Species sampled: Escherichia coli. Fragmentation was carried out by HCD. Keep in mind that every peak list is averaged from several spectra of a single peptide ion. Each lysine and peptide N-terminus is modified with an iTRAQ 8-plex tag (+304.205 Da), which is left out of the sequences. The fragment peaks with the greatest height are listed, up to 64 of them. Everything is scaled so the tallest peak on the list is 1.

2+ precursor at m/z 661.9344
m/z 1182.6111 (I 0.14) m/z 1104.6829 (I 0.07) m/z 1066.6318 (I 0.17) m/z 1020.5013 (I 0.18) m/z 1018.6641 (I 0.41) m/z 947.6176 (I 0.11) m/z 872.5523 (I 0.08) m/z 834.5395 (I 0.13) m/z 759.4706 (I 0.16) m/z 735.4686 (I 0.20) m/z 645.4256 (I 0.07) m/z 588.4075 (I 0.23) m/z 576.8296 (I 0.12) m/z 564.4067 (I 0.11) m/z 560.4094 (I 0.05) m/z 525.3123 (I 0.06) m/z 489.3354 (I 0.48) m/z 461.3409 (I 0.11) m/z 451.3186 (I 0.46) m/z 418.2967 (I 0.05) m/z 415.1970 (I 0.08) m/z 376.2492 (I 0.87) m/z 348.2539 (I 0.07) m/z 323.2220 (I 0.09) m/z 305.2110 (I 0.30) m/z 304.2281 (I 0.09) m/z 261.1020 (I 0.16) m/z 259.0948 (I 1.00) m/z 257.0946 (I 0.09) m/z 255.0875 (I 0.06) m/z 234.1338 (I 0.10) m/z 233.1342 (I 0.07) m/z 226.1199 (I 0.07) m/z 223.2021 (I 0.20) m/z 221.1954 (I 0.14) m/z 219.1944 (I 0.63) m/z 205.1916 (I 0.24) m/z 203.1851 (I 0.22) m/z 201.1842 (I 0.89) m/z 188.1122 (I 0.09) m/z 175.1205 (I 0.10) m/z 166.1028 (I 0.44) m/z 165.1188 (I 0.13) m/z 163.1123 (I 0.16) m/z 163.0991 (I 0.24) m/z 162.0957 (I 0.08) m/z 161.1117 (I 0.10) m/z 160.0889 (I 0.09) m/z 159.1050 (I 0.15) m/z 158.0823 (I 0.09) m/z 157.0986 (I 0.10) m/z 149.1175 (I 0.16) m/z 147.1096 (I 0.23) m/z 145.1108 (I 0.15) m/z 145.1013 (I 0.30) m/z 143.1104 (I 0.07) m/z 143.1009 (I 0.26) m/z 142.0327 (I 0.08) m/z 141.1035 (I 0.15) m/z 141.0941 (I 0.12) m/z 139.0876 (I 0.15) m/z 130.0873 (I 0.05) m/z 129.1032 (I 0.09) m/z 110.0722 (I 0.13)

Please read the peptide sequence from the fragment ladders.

A neutral mass of 1321.854 Da follows from the precursor at m/z 661.9344 with charge 2+.

y series, read from the C-terminus, beginning at water plus a proton (19.018):
y1 451.3186: +432.3008 = K(+304.21)
y2 564.4067: +113.0881 = L/I
y4 735.4686: +171.0619 = a gap that may be G + N (this step gives no order)
y5 834.5395: +99.0709 = V
y6 947.6176: +113.0781 = L/I
Gap between the last y ion and the whole peptide (MH+): 375.24 = A with the terminal +304.21

The b series is read from the N-terminus and starts from a proton (1.007):
b1 376.2492: +375.2419 = A with the terminal +304.21
b2 489.3354: +113.0862 = L/I
b3 588.4075: +99.0721 = V
b4 645.4256: +57.0181 = G
b5 759.4706: +114.0450 = N
b6 872.5523: +113.0817 = L/I
From the last b ion to the whole peptide (MH+, less water): 432.30 = K(+304.21)

The matching sequence is ALVGNLK, which has a calculated mass of 1321.854 Da. Note that the steps do not separate L from I.

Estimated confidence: 99%
Peak labels: 305.2110: whole tag; 348.2539: a1; 376.2492: b1; 451.3186: y1; 461.3409: a2; 489.3354: b2; 560.4094: a3; 564.4067: y2; 588.4075: b3; 645.4256: b4; 735.4686: y4; 759.4706: b5; 834.5395: y5; 872.5523: b6; 947.6176: y6